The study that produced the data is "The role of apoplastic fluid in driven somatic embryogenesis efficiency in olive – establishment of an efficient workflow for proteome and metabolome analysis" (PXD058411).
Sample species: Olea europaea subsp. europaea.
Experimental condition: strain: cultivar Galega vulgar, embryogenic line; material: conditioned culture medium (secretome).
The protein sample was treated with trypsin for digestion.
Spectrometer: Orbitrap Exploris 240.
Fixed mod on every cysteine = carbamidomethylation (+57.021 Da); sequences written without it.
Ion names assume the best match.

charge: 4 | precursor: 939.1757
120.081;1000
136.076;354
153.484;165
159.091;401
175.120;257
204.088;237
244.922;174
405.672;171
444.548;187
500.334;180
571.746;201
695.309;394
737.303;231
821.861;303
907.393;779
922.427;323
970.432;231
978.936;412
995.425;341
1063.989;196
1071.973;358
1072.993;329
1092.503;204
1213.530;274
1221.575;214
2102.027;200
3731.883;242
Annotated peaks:
  175.120 y1 +R
  695.309 y5
  405.672 y6²⁺ +D
  907.393 y7 +P
  1092.503 y9 +GK
  821.861 y14²⁺
  978.936 y17²⁺ +NSL
  1071.973 y18²⁺ +W
  1221.575 y21²⁺ +GEL
  995.425 b9
  1213.530 b11 +FA
  970.432 y17-NH3²⁺
  120.081 imm(F)
  136.076 imm(Y)
  159.091 imm(W)
Call: IYM(ox)GNTSPDFAVGELWNSLSYGQDGKPDYNQDR
Confidence in the match: 90%
Next best: none found
Modifications: oxidation on M3
Calculated monoisotopic mass: 3752.6689 Da
Share of listed intensity explained: 68%
Organism: Olea europaea